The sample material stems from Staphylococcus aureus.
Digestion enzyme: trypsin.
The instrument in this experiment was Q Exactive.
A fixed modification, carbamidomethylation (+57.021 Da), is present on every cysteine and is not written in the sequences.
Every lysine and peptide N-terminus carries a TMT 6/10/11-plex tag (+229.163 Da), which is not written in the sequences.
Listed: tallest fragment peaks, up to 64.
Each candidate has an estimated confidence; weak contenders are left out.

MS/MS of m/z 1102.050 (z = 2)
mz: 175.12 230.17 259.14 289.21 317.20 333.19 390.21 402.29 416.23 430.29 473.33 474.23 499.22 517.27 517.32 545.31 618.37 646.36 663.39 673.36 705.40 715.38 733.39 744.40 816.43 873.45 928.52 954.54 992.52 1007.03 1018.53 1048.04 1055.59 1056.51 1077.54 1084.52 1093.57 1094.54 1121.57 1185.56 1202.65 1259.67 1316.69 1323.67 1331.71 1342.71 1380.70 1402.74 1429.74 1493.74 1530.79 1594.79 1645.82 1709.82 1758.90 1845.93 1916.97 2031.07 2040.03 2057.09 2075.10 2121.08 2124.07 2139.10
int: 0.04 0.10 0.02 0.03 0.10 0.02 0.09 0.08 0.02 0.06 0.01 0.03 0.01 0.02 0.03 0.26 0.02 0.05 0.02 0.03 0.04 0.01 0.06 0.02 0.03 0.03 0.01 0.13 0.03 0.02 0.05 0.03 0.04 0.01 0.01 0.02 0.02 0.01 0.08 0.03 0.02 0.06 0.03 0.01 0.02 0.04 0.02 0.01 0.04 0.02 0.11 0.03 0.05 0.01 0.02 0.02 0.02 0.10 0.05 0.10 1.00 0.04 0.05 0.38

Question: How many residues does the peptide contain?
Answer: 19 residues long.

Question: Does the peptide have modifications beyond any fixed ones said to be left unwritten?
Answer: Affirmative: oxidation on M6 and oxidation on M16.

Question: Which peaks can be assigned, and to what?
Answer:
175.12	y1
333.19	y3
1018.53	y10
1323.67	y13
317.20	b1
430.29	b2
545.31	b3
646.36	b4
733.39	b5
1084.52	b8
1185.56	b9
259.14	y2-17
416.23	y4-64
517.27	y5-64
673.36	y7-64
744.40	y8-64
954.54	y10-64
1055.59	y11-64
1202.65	y12-64
1259.67	y13-64
1493.74	y15-64
1594.79	y16-64
1709.82	y17-64
715.38	b5-18
816.43	b6-64
873.45	b7-64
1121.57	b9-64
1331.71	b11-64
1402.74	b12-64
289.21	a1
402.29	a2
517.32	a3
618.37	a4
705.40	a5
230.17	tag ion

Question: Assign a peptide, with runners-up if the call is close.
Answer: SIDTSM[+15.9949]GFTPLAGVTM[+15.9949]GTR
Posterior probability: 99%

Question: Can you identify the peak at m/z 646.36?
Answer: m/z 646.36: b4, the first 4 residues (SIDT), charge 1+.

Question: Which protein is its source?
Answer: Acetate kinase (ackA, Q931P6), residues 222 to 240.